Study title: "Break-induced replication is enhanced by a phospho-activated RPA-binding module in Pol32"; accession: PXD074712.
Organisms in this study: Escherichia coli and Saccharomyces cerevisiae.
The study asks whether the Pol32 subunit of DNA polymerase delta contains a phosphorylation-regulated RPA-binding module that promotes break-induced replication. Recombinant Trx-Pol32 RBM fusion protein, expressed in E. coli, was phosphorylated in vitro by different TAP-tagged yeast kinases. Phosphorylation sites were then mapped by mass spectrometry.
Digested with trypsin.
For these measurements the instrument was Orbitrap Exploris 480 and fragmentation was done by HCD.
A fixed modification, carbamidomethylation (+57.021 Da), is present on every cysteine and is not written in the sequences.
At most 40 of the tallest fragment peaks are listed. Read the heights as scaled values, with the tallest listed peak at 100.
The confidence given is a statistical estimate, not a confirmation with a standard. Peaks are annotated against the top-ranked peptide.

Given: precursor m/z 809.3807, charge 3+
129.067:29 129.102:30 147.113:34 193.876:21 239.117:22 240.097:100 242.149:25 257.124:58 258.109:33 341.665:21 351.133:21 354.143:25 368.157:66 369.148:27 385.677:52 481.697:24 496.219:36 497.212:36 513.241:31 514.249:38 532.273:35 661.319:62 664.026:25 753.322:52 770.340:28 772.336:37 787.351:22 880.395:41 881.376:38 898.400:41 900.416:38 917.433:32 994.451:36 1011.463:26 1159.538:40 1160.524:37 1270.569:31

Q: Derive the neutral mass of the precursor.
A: 2425.120 Da [(m/z − 1.00728) × 3].

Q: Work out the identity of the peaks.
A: 147.113 y1 +K, 532.273 y4 +EQQ, 661.319 y5 +E, 917.433 y7 +QQ, 1159.538 y9 +NQ, 257.124 b2 +QQ, 513.241 b4 +QQ, 770.340 b6 +QE, 898.400 b7 +Q, 129.102 y1-H2O, 900.416 y7-NH3, 514.249 y8-H2O^2, 1270.569 y10-NH3, 239.117 b2-H2O, 240.097 b2-NH3, 368.157 b3-NH3, 496.219 b4-NH3, 753.322 b6-NH3, 880.395 b7-H2O, 881.376 b7-NH3, 994.451 b8-NH3, 242.149 int(QL), 258.109 int(QE)

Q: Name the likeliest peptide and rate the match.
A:
- QQQQQEQLQQNQQQEEQQK	99%